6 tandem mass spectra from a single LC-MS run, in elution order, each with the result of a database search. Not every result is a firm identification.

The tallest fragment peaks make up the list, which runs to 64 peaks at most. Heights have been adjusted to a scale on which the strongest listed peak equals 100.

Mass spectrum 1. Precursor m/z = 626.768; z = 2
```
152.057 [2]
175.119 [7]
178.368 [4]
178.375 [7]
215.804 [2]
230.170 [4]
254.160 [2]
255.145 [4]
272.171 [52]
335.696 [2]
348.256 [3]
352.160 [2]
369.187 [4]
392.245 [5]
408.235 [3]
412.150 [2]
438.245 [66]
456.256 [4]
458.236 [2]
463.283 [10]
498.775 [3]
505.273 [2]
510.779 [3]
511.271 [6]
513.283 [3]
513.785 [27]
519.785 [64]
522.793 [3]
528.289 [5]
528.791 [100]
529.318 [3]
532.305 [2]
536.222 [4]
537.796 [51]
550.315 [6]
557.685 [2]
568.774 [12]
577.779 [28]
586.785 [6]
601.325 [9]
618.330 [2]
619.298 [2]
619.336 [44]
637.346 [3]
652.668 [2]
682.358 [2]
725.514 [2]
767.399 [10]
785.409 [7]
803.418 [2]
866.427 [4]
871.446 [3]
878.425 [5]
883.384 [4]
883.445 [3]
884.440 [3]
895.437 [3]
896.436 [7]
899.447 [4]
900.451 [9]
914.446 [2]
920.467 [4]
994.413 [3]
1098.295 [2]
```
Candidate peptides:
#1 [TMTpro]-SASS[Phospho]PS[Phospho]PR (prob. 99%)
Chemical formula: C39[13C]7H80N12[15N]2O22P2
Explained intensity: 36%
What each peak is: 438.245 -> y4-H3PO4+, 272.171 -> y2+, 619.336 -> b4-H3PO4+, 577.779 -> precursor-H3PO4++, 463.283 -> b2+, 175.119 -> y1+, 550.315 -> b3+, 392.245 -> b1+, 883.384 -> b6-H3PO4+, 536.222 -> y4+, 255.145 -> y2-NH3+, 254.160 -> y2-H2O+, 532.305 -> b3-H2O+

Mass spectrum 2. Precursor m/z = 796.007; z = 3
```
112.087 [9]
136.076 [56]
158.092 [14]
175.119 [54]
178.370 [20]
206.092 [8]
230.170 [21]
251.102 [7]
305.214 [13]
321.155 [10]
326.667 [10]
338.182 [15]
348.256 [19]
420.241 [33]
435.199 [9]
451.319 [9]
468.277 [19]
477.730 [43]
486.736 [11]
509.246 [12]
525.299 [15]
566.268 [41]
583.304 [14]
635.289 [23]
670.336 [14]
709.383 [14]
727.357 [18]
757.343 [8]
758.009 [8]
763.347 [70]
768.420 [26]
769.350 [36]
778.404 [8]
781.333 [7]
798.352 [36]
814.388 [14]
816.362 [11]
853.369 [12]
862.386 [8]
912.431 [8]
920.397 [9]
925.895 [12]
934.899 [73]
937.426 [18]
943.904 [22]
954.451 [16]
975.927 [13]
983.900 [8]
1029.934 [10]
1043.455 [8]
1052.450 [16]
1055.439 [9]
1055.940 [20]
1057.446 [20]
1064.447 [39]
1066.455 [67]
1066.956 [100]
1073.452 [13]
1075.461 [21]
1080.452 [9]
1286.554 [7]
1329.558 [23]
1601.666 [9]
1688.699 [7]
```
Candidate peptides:
#1 [TMTpro]-DYSGSQGGYDRYS[Phospho]GGNYR (prob. 99%)
Chemical formula: C92[13C]7H142N27[15N]2O38P
Explained intensity: 46%
What each peak is: 934.899 -> y17-H3PO4++, 763.347 -> precursor-H3PO4+++, 136.076 -> imm Y, 175.119 -> y1+, 477.730 -> y8-H3PO4++, 566.268 -> y5+, 798.352 -> y7-H3PO4+, 420.241 -> b1+, 635.289 -> y6-H3PO4+, 727.357 -> b4+, 954.451 -> y8-H3PO4+, 338.182 -> y2+, 158.092 -> y1-NH3+, 814.388 -> b5+, 583.304 -> b2+, 670.336 -> b3+, 305.214 -> cleaved tag, 975.927 -> b16-H3PO4++, 853.369 -> y16-H3PO4++, 509.246 -> y4+, 321.155 -> y2-NH3+, 435.199 -> y3-NH3+, 112.087 -> imm R-NH3, 251.102 -> internal YS

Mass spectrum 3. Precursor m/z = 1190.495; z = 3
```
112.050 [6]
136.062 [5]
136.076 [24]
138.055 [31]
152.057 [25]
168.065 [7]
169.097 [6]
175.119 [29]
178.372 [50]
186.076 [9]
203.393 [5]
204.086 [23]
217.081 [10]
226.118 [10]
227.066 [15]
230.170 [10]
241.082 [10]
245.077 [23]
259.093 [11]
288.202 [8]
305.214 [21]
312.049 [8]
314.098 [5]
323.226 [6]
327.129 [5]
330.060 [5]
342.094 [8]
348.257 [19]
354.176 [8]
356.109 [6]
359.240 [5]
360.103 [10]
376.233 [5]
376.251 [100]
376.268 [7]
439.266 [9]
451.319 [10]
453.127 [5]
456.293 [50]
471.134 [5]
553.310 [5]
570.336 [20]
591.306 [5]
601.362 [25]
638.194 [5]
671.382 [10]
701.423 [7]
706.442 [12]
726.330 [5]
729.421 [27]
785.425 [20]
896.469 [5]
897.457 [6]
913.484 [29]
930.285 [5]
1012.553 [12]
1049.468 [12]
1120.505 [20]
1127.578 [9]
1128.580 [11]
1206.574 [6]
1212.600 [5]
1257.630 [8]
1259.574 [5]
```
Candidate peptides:
#1 [TMTpro]-APQQYS[Phospho]EDEDDYEDEDEDVQNTNPAIR (prob. 60%)
#2 [TMTpro]-APQQY[Phospho]SEDEDDYEDEDEDVQNTNPAIR (prob. 30%)
#3 [TMTpro]-APQQYSEDEDDY[Phospho]EDEDEDVQNTNPAIR (prob. 10%)
Too few site-determining ions to place the modification firmly.
What each peak is (top candidate): 376.251 -> b1+, 456.293 -> y4+, 913.484 -> y8+, 175.119 -> y1+, 729.421 -> b4+, 601.362 -> b3+, 136.076 -> imm Y, 245.077 -> internal ED, 305.214 -> cleaved tag, 570.336 -> y5+, 785.425 -> y7+, 348.257 -> a1+, 227.066 -> internal ED-H2O, 1012.553 -> y9+, 1128.580 -> y10+ isotope, 226.118 -> internal PQ, 671.382 -> y6+, 360.103 -> internal DED, 217.081 -> internal ED-CO, 439.266 -> y4-NH3+, 1127.578 -> y10+, 354.176 -> internal PQQ, 342.094 -> internal DED-H2O, 288.202 -> y2+, 701.423 -> a4+, 169.097 -> internal PA, 359.240 -> y3+, 553.310 -> y5-NH3+

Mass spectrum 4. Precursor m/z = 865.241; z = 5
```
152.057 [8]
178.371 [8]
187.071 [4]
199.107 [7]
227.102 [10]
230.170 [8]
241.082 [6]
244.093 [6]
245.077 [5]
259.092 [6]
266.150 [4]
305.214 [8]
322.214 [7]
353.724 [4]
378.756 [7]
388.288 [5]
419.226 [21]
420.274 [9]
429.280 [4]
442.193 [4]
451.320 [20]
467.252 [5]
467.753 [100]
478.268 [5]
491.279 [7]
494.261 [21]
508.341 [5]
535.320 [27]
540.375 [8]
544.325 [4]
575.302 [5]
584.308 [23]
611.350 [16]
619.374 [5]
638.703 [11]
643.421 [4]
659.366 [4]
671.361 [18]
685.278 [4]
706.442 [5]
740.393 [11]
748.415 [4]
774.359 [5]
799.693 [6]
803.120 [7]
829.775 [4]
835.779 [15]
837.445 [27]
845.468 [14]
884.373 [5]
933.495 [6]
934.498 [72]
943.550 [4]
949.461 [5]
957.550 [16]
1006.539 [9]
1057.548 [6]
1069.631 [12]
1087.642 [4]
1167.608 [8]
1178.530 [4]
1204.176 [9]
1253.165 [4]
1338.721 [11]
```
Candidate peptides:
#1 [TMTpro]-RLS[Phospho]LTPDPEK[TMTpro]GEPPALDPESQGGEAQPPEC[Carbamidomethyl]K[TMTpro] (prob. 85%)
#2 none of these (prob. 15%)
Chemical formula: C165[13C]21H301N42[15N]6O64PS
Explained intensity: 75%
What each peak is: 467.753 -> y5++, 934.498 -> y5+, 837.445 -> y4+, 535.320 -> b7-H3PO4++, 584.308 -> b7++, 494.261 -> internal PPALD, 419.226 -> y4++, 451.320 -> y1+, 671.361 -> b12+++, 611.350 -> y2+, 957.550 -> b12-H3PO4++, 835.779 -> b17+++, 845.468 -> internal PEK[TMTpro]GE, 1069.631 -> b7-H3PO4+, 740.393 -> y3+, 227.102 -> internal PE, 1006.539 -> b12++, 1204.176 -> b17-H3PO4++, 1167.608 -> b7+, 305.214 -> cleaved tag, 378.756 -> b4-H3PO4++, 199.107 -> internal TP, 322.214 -> b3-H3PO4++, 244.093 -> internal GGE, 619.374 -> internal EK[TMTpro]G, 575.302 -> b7-H2O++, 478.268 -> b5++, 1253.165 -> b17++, 643.421 -> b3-H3PO4+, 266.150 -> internal PPA, 187.071 -> internal GE, 748.415 -> internal EK[TMTpro]GE, 442.193 -> internal PESQ, 429.280 -> b5-H3PO4++

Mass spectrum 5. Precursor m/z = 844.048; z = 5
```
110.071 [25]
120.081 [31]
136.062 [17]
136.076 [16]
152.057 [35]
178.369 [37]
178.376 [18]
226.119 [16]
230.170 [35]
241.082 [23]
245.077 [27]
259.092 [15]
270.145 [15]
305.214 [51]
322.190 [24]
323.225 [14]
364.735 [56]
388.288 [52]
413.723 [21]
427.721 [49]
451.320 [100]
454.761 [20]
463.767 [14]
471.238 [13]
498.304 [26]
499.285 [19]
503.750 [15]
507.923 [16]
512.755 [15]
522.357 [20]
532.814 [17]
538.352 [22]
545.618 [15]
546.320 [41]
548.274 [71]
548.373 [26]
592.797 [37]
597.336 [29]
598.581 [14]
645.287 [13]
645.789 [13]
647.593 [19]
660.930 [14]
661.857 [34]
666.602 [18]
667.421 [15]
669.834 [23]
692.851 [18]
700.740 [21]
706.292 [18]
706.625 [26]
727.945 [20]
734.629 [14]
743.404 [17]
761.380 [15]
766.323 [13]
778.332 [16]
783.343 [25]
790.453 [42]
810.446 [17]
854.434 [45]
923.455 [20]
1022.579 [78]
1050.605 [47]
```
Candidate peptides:
#1 [TMTpro]-TAS[Phospho]PLSTAAATMVSSSPATPSNIPHK[TMTpro]PSQSTAK[TMTpro] (prob. 85%)
#2 none of these (prob. 15%)
Chemical formula: C160[13C]21H303N42[15N]6O61PS
Explained intensity: 32%
What each peak is: 451.320 -> y1+, 1022.579 -> y7+, 305.214 -> cleaved tag, 1050.605 -> y14++, 854.434 -> b5+, 790.453 -> y17+++, 546.320 -> b3-H3PO4+, 110.071 -> imm H, 700.740 -> y14+++, 522.357 -> y2+, 923.455 -> b6-H2O+, 727.945 -> y8++, 667.421 -> internal PHK[TMTpro], 270.145 -> internal PAT

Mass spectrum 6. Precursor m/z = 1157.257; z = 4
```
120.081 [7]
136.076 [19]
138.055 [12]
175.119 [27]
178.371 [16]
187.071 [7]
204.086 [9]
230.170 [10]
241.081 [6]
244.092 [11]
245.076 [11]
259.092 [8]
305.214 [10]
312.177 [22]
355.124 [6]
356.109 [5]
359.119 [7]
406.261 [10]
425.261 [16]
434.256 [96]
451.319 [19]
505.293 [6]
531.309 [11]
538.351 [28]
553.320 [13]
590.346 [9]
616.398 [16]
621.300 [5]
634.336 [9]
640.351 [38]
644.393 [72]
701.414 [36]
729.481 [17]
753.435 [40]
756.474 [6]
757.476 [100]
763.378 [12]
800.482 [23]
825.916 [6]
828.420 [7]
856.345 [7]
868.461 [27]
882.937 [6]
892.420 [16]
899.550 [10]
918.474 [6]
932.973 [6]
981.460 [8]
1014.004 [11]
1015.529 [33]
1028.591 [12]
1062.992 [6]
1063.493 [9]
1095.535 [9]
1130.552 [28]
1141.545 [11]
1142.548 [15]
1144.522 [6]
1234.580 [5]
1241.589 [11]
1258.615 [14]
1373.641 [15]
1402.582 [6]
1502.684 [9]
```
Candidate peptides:
#1 [TMTpro]-EPLLPPDDDT[Phospho]RDNVYYYDEEGGGEEDQDFDLSQLHR (prob. 99%)
Chemical formula: C190[13C]7H287N48[15N]2O77P
Explained intensity: 72%
What each peak is: 757.476 -> b4+, 434.256 -> b1+, 644.393 -> b3+, 753.435 -> y6+, 640.351 -> y5+, 1015.529 -> y8+, 1130.552 -> y9+, 175.119 -> y1+, 868.461 -> y7+, 312.177 -> y2+, 136.076 -> imm Y, 729.481 -> a4+, 425.261 -> y3+, 616.398 -> a3+, 1373.641 -> y11+, 1258.615 -> y10+, 553.320 -> y4+, 531.309 -> b2+, 244.092 -> internal DQ, 1014.004 -> b15-H3PO4++, 1241.589 -> y10-NH3+, 245.076 -> internal DE, 406.261 -> a1+, 305.214 -> cleaved tag, 1063.493 -> b15++ isotope, 1502.684 -> y12+, 1095.535 -> b16-H3PO4++, 981.460 -> b14++, 259.092 -> internal EE, 120.081 -> imm F, 187.071 -> internal EG, 359.119 -> internal DQD, 241.081 -> internal EE-H2O, 825.916 -> b12-H3PO4++, 1062.992 -> b15++, 882.937 -> b13-H3PO4++, 1144.522 -> b16++, 621.300 -> y10-NH3++, 1234.580 -> b18-H3PO4++

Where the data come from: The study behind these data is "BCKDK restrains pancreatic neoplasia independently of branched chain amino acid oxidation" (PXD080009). Sampled organism(s): Mus musculus. Pancreas ground under liquid nitrogen, lysed with SDC, S-trap tryptic digestion, TMTpro 16-plex labelling, Fe-NTA phosphopeptide enrichment, nanoLC Orbitrap Fusion Lumos with FAIMS, DDA hrMS2. The sample: material: pancreas tissue; extract: phosphopeptide enrichment (Fe-NTA). The digesting enzyme was trypsin. The mass spectrometer used was Orbitrap Fusion Lumos, with HCD as the fragmentation method.